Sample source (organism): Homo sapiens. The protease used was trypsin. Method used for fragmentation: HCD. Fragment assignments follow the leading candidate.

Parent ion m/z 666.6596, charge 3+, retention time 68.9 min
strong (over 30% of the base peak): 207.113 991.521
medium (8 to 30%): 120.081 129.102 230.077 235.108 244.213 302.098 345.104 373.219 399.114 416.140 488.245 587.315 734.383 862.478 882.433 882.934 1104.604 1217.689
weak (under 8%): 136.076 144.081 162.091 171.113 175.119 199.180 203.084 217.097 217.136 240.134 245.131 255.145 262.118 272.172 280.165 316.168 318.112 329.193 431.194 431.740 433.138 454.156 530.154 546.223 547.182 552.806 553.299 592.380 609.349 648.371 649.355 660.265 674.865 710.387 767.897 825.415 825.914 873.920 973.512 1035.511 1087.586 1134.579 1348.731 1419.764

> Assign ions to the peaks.
175.119 → y1 +R
272.172 → y2 +P
373.219 → y3 +T
488.245 → y4 +D
587.315 → y5 +V
734.383 → y6 +F
862.478 → y7 +K
431.740 → y7²⁺
991.521 → y8 +E
1104.604 → y9 +I
552.806 → y9²⁺
1217.689 → y10 +L
609.349 → y10²⁺
1348.731 → y11 +M
674.865 → y11²⁺
1419.764 → y12 +A
710.387 → y12²⁺
767.897 → y13²⁺ +D
825.415 → y14²⁺ +D
882.433 → y15²⁺ +N
235.108 → b2 +SF
255.145 → y2-NH3
973.512 → y8-H2O
1087.586 → y9-NH3
873.920 → y15-NH3²⁺
217.097 → b2-H2O
207.113 → a2
203.084 → internal AM
217.136 → internal ML-CO
230.077 → internal ND
245.131 → internal ML
262.118 → internal FN
302.098 → internal DDA
316.168 → internal AML
318.112 → internal DAM
345.104 → internal NDD
416.140 → internal NDDA
431.194 → internal DAML
433.138 → internal DDAM
120.081 → immonium F
825.914 → y14²⁺+i
882.934 → y15²⁺+i

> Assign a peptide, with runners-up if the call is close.
SFNDDAMLIEKFVDTPR
Confidence: very high

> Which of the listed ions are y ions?
y1, y2, y3, y4, y5, y6, y7, y8, y9, y10, y11, y12, y13, y14 and y15.

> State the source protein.
Methylcrotonoyl-CoA carboxylase subunit alpha, mitochondrial (MCCC1, Q96RQ3), residues 238 to 254.

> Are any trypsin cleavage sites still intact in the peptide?
1 skipped, after K11.

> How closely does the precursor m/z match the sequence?
The m/z should be 666.6594 in theory, so the error is +0.3 ppm.